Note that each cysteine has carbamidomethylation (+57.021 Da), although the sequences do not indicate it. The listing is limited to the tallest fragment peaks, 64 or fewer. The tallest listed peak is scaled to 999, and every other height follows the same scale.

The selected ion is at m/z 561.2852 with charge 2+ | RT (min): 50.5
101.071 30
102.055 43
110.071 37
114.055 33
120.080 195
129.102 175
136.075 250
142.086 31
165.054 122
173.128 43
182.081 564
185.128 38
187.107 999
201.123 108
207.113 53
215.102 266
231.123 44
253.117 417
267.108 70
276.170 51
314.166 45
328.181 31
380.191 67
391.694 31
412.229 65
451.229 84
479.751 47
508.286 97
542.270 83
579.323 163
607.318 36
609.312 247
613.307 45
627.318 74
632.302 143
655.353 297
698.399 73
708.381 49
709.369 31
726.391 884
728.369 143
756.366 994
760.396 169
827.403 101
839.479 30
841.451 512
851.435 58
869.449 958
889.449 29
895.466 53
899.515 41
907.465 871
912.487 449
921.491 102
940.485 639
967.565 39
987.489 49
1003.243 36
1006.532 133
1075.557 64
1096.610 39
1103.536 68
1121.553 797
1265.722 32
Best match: DVFKHELAY
Certainty: confident
Competing matches: none found
Molecular formula: C53H76N12O15
Theoretical neutral mass: 1120.5553 Da
Bond coverage: 8 of 8
Protein match: SMC5-SMC6 complex localization factor protein 1 (SLF1, Q9BQI6)
Fragment matches: 182.081 = y1, 253.117 = y2, 632.302 = y5, 760.396 = y6, 907.465 = y7, 1006.532 = y8, 215.102 = b2, 627.318 = b5, 314.166 = b5²⁺, 756.366 = b6, 869.449 = b7, 940.485 = b8, 889.449 = y7-H2O, 609.312 = b5-H2O, 851.435 = b7-H2O, 187.107 = a2, 728.369 = a6, 841.451 = a7, 912.487 = a8, 1121.553 = precursor, 185.128 = int. LA, 267.108 = int. HE, 276.170 = int. FK, 380.191 = int. HEL, 451.229 = int. HELA, 508.286 = int. KHEL, 542.270 = int. FKHE, 102.055 = Imm-E, 110.071 = Imm-H, 120.080 = Imm-F, 136.075 = Imm-Y

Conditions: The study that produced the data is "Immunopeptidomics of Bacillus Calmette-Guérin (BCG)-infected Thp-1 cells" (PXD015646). Sample conditions: organism: Homo sapiens infected with Mycobacterium bovis BCG; strain: THP-1; material: macrophage-like cells (PMA-differentiated); treatment: infection with BCG-GFP; extract: HLA class I-bound peptides (W6/32 immunoprecipitation); fraction: pooled odd HPLC fractions. Enzyme: none (no digestion step). The measurements were made on Orbitrap Fusion Lumos.